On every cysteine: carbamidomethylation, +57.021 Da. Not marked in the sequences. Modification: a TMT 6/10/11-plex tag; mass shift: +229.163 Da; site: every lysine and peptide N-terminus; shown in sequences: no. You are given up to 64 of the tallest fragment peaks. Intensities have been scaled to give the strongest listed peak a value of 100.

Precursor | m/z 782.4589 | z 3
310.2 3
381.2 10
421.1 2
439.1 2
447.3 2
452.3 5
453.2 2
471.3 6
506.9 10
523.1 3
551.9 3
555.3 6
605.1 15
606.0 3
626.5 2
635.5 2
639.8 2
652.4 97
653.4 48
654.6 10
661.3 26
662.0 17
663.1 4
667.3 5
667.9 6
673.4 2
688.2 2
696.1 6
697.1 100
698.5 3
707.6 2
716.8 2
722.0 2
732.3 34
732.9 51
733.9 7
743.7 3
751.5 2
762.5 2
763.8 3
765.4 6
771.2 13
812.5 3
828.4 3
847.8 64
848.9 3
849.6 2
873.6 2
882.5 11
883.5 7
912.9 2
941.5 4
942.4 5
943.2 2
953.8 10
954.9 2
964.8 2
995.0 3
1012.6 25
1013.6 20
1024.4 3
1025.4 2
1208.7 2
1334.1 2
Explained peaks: 697.1 b12²⁺ | 652.4 y6 | 847.8 b15²⁺ | 653.4 y6+i | 732.3 b13²⁺ | 661.3 b11²⁺ | 1012.6 b8 | 1013.6 b8+i | 605.1 b10²⁺ | 882.5 y8 | 506.9 b8²⁺ | 953.8 y9 | 883.5 y8+i | 765.4 y7-H2O | 941.5 b7 | 828.4 b6 | 954.9 y9+i | 1208.7 b10
Plausible peptides:
- QAQAEALAPVLAAVMPPLLGR (0.99)
Formula: C103[13C]4H182N27[15N]O28S; Calculated mass: 2344.3504 Da; Explained intensity: 68%; Backbone bonds with an ion: 8 of 20; Stretches of unproven order: Q1-A6, P9-V10, V14-M15, P16-R21

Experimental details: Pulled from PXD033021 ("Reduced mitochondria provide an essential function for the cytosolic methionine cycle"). The analysed material came from Paratrimastix pyriformis. The sample: material: cells; tmt channels: differential centrifugation subcellular fractions (LOPIT). Proteolytic enzyme: trypsin. MS instrument: Orbitrap Fusion | fragmentation: CID. Fragment m/z values are accurate only to about 0.5.